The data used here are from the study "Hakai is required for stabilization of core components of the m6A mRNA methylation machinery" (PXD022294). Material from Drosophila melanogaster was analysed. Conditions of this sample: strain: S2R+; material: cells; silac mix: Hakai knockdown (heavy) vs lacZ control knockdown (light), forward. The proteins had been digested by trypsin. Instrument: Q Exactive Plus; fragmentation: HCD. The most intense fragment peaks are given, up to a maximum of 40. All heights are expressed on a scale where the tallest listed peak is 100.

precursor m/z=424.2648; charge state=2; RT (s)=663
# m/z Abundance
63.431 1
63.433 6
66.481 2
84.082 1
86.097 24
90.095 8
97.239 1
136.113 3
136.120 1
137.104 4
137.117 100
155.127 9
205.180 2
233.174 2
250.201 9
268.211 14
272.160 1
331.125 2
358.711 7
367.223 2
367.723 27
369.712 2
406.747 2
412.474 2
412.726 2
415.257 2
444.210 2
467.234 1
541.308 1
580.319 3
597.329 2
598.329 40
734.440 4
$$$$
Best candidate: LK(+8.01)GSGELK(+8.01)
Reliability: 99%
PTMs: a heavy SILAC label on K2 and a heavy SILAC label on K8 | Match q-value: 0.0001 | Protein match: T-complex protein 1 subunit beta (CCT2, Q9W392) | Precursor neutral mass: 846.515 Da
Assigned peaks:
m/z 86.097: immonium L/I
m/z 137.117: y1-H2O
m/z 155.127: y1
m/z 233.174: b2-NH3
m/z 250.201: b2
m/z 268.211: y2
m/z 331.125: GSGE internal
m/z 367.723: y7(2+)
m/z 415.257: prec-H2O(2+)
m/z 541.308: y5
m/z 580.319: b6
m/z 598.329: y6
m/z 734.440: y7